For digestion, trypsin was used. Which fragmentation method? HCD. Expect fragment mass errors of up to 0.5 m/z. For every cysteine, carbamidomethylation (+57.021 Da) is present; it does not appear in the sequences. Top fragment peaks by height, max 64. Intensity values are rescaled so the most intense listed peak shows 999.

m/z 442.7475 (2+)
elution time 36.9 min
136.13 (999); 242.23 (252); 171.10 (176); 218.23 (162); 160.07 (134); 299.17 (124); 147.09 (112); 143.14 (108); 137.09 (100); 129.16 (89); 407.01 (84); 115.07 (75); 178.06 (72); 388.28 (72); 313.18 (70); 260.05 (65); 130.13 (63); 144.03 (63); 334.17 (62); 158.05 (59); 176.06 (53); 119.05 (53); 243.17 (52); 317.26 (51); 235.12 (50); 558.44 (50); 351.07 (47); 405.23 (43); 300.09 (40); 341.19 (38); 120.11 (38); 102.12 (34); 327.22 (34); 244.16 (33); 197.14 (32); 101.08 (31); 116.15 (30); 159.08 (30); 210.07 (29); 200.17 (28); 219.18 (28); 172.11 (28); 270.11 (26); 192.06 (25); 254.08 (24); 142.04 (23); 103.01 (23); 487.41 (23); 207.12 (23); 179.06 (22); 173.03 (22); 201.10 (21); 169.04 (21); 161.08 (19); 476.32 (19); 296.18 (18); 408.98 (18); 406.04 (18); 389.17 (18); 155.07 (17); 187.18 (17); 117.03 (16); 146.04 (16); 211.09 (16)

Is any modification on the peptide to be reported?
No, none to report.

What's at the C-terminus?
It is lysine (K).

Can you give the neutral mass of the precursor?
It comes to 883.480 Da, via (m/z − 1.00728) × 2.

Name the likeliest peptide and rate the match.
  YYAVAVAK, 0.99

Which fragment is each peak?
147.09 y1 +K; 218.23 y2 +A; 317.26 y3 +V; 388.28 y4 +A; 487.41 y5 +V; 558.44 y6 +A; 327.22 b2 +YY; 129.16 y1-H2O; 200.17 y2-H2O; 299.17 a2 or y3-H2O; 389.17 y4 iso1

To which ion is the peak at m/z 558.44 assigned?
Identity of m/z 558.44: y6 - the last 6 residues (AVAVAK), charge 1+.

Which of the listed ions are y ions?
y1, y2, y3, y4, y5 and y6.

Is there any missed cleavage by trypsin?
Missed sites: 0.

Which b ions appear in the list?
b2.